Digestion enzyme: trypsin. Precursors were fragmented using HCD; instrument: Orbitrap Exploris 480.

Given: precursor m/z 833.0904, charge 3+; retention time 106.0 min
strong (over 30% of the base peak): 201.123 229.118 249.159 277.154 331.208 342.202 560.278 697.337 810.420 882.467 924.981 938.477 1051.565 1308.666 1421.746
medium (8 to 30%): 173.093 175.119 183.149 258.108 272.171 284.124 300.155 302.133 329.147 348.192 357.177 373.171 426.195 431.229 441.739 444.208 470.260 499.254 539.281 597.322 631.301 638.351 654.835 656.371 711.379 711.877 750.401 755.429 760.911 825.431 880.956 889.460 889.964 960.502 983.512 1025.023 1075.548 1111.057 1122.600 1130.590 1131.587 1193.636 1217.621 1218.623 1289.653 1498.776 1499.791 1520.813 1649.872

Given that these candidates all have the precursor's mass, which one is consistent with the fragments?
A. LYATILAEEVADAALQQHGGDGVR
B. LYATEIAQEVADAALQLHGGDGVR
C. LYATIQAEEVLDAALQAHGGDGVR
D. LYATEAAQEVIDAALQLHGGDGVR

It's D: LYATEAAQEVIDAALQLHGGDGVR. Tally of matched b and y ions: 10 for A, 18 for B, 9 for C and 26 for D.

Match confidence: firm, 99%
Identified fragments:
int(AT) 173.093
y1 175.119
a2 249.159
int(QE) 258.108
b2 277.154
int(ATE-H2O) 284.124
int(IDA) 300.155
int(ATE) 302.133
int(AQE) 329.147
y3 331.208
b3 348.192
int(QEV) 357.177
int(ATEA) 373.171
b4-H2O 431.229
y6 560.278
y12++ 597.322
y13++ 654.835
y7 697.337
y14++ 711.379
y14++ iso1 711.877
y15++ 760.911
y8 810.420
y16++ 825.431
y17-NH3++ 880.956
y17++ 889.460
y17++ iso1 889.964
y18++ 924.981
y9 938.477
y19++ 960.502
y20++ 1025.023
y10 1051.565
y21++ 1075.548
y22++ 1111.057
y11 1122.600
y12 1193.636
y13 1308.666
y14 1421.746
y15 1520.813
y16 1649.872
Apparently also in the isolation window: DIIAGSVVLEPLASFTPEGEVVPR, charge 3, m/z 832.45; its peaks: b2 229.118, y2 272.171, b3 342.202, b5 470.260, y6 656.371, b8 755.429, y8 882.467, y9 983.512, y11 1217.621